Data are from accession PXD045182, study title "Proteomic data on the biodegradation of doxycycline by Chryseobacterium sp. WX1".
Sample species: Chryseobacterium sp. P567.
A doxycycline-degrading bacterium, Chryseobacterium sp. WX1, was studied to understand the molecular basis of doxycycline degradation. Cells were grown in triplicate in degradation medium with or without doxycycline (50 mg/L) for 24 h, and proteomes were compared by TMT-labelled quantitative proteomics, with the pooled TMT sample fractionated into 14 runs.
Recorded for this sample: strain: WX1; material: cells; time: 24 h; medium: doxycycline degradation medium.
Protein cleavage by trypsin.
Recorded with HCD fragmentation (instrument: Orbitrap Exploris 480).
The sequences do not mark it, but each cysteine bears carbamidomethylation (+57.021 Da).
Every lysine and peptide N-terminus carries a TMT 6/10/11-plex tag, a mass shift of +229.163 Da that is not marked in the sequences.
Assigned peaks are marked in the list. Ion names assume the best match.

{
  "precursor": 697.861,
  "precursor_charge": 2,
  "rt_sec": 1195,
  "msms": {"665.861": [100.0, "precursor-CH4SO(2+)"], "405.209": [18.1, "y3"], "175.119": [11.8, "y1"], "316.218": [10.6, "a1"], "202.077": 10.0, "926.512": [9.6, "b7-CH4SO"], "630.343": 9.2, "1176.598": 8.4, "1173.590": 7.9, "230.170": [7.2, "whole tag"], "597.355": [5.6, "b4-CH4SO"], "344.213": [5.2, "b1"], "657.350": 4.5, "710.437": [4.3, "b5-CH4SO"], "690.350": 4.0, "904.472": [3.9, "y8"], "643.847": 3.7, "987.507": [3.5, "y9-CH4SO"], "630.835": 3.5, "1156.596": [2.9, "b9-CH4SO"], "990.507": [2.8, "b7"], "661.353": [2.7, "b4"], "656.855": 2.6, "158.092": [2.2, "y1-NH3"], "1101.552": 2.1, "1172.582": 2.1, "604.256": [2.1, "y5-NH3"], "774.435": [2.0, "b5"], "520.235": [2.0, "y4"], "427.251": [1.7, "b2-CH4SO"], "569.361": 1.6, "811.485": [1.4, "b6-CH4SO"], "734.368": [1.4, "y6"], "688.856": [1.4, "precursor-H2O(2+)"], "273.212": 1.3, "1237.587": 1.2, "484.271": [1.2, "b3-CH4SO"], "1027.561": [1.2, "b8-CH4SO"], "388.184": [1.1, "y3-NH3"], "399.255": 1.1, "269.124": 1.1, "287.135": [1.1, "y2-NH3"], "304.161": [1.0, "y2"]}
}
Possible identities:
1. NM(ox)GLITDTER: confident
Calculated monoisotopic mass: 1393.7074 Da | Neutral mass: 1393.707 Da